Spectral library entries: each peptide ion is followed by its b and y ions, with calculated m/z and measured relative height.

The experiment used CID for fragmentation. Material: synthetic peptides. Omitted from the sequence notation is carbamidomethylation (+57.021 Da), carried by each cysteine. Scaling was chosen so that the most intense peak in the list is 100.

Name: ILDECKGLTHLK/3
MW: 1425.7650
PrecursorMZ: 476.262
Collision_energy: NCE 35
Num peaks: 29
147.11 1 y1
199.13 30 y3++
227.18 20 b2
249.66 1 y4++
260.20 1 y2
306.20 1 y5++
334.71 2 y6++
342.20 3 b3
380.19 1 b6++
397.26 1 y3
408.70 1 b7++
465.24 2 b8++
471.24 1 b4
498.30 4 y4
543.29 11 y9++
584.29 2 b10++
611.39 1 y5
631.28 1 b5
640.84 3 b11++
657.35 100 y11++
668.41 6 y6
759.37 1 b6
796.50 1 y7
816.39 1 b7
929.48 1 b8
956.53 1 y8
1030.52 1 b9
1085.58 1 y9
1167.58 1 b10

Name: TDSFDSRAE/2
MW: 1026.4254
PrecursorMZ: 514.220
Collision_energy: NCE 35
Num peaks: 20
148.06 2 y1
217.08 46 b2
219.10 9 y2
304.11 14 b3
362.67 1 y6++
375.20 10 y3
405.17 26 b7++
406.18 19 y7++
440.69 6 b8++
451.18 7 b4
462.23 40 y4
463.70 9 y8++
566.21 17 b5
577.26 88 y5
653.24 2 b6
724.33 36 y6
809.34 13 b7
811.36 100 y7
880.38 15 b8
926.39 3 y8

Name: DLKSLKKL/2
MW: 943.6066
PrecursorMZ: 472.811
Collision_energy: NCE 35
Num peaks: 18
229.12 3 b2
251.19 1 y4++
260.20 14 y2
279.17 1 b5++
343.22 1 b6++
357.21 3 b3
358.76 29 y6++
388.29 5 y3
407.26 43 b7++
415.30 100 y7++
444.25 5 b4
501.38 4 y4
557.33 10 b5
588.41 32 y5
685.42 15 b6
716.50 19 y6
813.52 3 b7
829.59 1 y7

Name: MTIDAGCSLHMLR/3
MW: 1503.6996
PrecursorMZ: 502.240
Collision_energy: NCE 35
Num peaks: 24
175.12 1 y1
210.13 1 y3++
233.10 10 b2
278.65 1 y4++
288.20 1 y2
335.20 1 y5++
346.18 2 b3
378.71 1 y6++
419.24 1 y3
461.21 3 b4
487.24 13 y8++
522.76 14 y9++
532.24 1 b5
543.74 1 b10++
556.30 2 y4
580.27 29 y10++
589.27 1 b6
636.81 100 y11++
669.39 1 y5
687.34 49 y12++
756.42 1 y6
836.33 1 b8
916.45 1 y7
1044.51 1 y9

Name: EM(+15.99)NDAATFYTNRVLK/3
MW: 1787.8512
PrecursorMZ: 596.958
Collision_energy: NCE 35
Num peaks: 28
258.19 1 y4++
260.20 3 y2
277.09 1 b2
315.21 1 y5++
359.27 1 y3
365.73 3 y6++
391.13 4 b3
447.26 7 y7++
506.16 2 b4
515.37 2 y4
520.80 11 y8++
571.32 22 y9++
577.19 2 b5
606.84 65 y10++
629.41 1 y5
642.36 68 y11++
648.23 1 b6
699.87 33 y12++
715.80 1 b12++
730.46 1 y6
749.28 10 b7
756.89 100 y13++
765.34 1 b13++
821.88 1 b14++
830.41 2 y14++
893.52 1 y7
1040.59 1 y8
1160.46 1 b10

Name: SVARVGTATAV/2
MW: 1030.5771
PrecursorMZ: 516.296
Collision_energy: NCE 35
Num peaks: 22
187.11 5 b2
189.12 10 y2
257.16 1 b5++
258.14 2 b3
290.17 9 y3
336.20 1 b7++
361.21 5 y4
371.71 1 b8++
387.73 1 y8++
414.25 14 b4
422.24 15 b9++
423.25 5 y9++
457.76 100 b10++
462.26 6 y5
570.34 8 b6
618.35 7 y7
671.38 11 b7
742.42 27 b8
774.45 4 y8
843.47 32 b9
845.48 24 y9
914.51 16 b10

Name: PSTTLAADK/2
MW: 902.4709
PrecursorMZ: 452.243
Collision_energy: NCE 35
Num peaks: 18
147.11 7 y1
185.09 26 b2
259.15 2 y5++
262.14 9 y2
286.14 4 b3
309.68 3 y6++
333.18 15 y3
360.20 2 y7++
387.19 8 b4
404.21 30 y4
500.27 7 b5
517.30 28 y5
571.31 6 b6
618.35 40 y6
642.35 4 b7
719.39 100 y7
757.37 15 b8
806.43 72 y8

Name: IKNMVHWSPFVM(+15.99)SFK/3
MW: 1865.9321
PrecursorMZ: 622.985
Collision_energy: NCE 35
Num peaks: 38
191.11 1 y3++
242.19 7 b2
244.14 5 b4++
294.18 2 y2
314.16 1 y5++
356.23 1 b3
362.20 3 b6++
381.21 2 y3
387.70 1 y6++
436.22 20 y7++
455.24 10 b7++
479.74 4 y8++
487.27 3 b4
498.76 26 b8++
528.25 6 y4
547.28 10 b9++
586.34 8 b5
620.82 1 b10++
627.32 2 y5
641.31 18 y10++
690.84 6 y11++
723.40 12 b6
743.87 3 b12++
756.36 9 y12++
774.39 7 y6
787.39 5 b13++
813.38 100 y13++
860.92 10 b14++
871.44 37 y7
877.43 27 y14++
909.48 2 b7
958.47 13 y8
996.51 7 b8
1093.56 1 b9
1144.55 6 y9
1281.61 1 y10
1339.70 1 b11
1380.68 1 y11

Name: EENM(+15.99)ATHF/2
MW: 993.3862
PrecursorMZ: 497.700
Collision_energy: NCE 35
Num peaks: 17
166.09 16 y1
259.09 6 b2
303.15 54 y2
311.64 1 y5++
368.66 44 y6++
373.14 2 b3
404.19 46 y3
415.16 19 b7++
433.18 2 y7++
475.23 100 y4
520.17 2 b4
591.21 2 b5
622.27 11 y5
692.26 3 b6
736.31 20 y6
829.31 14 b7
865.35 1 y7

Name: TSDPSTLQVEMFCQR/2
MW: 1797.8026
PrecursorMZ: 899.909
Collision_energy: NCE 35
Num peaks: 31
303.18 2 y2
304.11 2 b3
401.17 2 b4
463.21 22 y3
485.22 1 y7++
488.20 2 b5
549.25 2 y8++
589.25 5 b6
605.79 1 y9++
610.28 29 y4
656.31 2 y10++
702.33 28 b7
741.32 36 y5
748.36 100 y12++
805.87 27 y13++
830.39 20 b8
849.38 4 y14++
870.36 58 y6
929.46 26 b9
969.43 40 y7
1058.50 13 b10
1097.49 59 y8
1189.54 18 b11
1210.57 22 y9
1311.62 8 y10
1336.61 12 b12
1398.65 4 y11
1495.70 5 y12
1496.64 4 b13
1610.73 2 y13
1624.70 4 b14

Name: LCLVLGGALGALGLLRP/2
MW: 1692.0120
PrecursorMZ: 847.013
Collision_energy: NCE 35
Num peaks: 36
272.17 2 y2
274.12 1 b2
385.26 2 y3
387.21 3 b3
455.30 2 y9++
486.27 5 b4
498.34 4 y4
519.33 1 y11++
555.36 12 y5
599.36 6 b5
604.38 4 y13++
656.38 4 b6
668.45 8 y6
710.46 13 y15++
713.40 7 b7
739.48 12 y7
784.44 9 b8
789.48 89 b16++
790.47 100 y16++
796.50 23 y8
897.52 9 b9
909.59 9 y9
954.54 4 b10
980.63 6 y10
1025.58 6 b11
1037.65 8 y11
1094.67 30 y12
1138.67 12 b12
1195.69 6 b13
1207.75 16 y13
1306.82 4 y14
1308.77 4 b14
1419.90 3 y15
1421.85 6 b15
1577.96 1 b16
1579.94 1 y16

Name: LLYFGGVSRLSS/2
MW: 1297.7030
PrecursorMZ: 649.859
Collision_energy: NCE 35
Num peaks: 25
193.08 3 y2
227.18 9 b2
306.17 4 y3
353.20 1 y7++
390.24 17 b3
455.24 1 y9++
462.27 15 y4
497.28 30 b9++
536.77 48 y10++
537.31 48 b4
549.30 38 y5
553.82 31 b10++
593.32 4 y11++
594.33 11 b5
597.34 100 b11++
705.39 23 y7
750.42 22 b7
762.41 57 y8
837.45 9 b8
909.48 45 y9
993.55 28 b9
1072.54 37 y10
1106.64 39 b10
1185.63 1 y11
1193.67 1 b11

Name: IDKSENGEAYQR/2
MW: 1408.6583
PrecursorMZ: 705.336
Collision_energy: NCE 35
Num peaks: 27
229.12 2 b2
303.18 3 y2
357.21 5 b3
419.20 1 y7++
437.20 1 b8++
444.25 9 b4
466.24 14 y3
472.72 2 b9++
483.72 3 y8++
527.23 1 y9++
537.28 22 y4
573.29 11 b5
591.28 100 y10++
618.28 6 b11++
648.79 27 y11++
666.32 16 y5
687.33 90 b6
723.34 31 y6
744.35 2 b7
837.38 36 y7
873.39 10 b8
944.43 2 b9
966.43 17 y8
1053.46 58 y9
1107.50 6 b10
1181.55 11 y10
1235.55 6 b11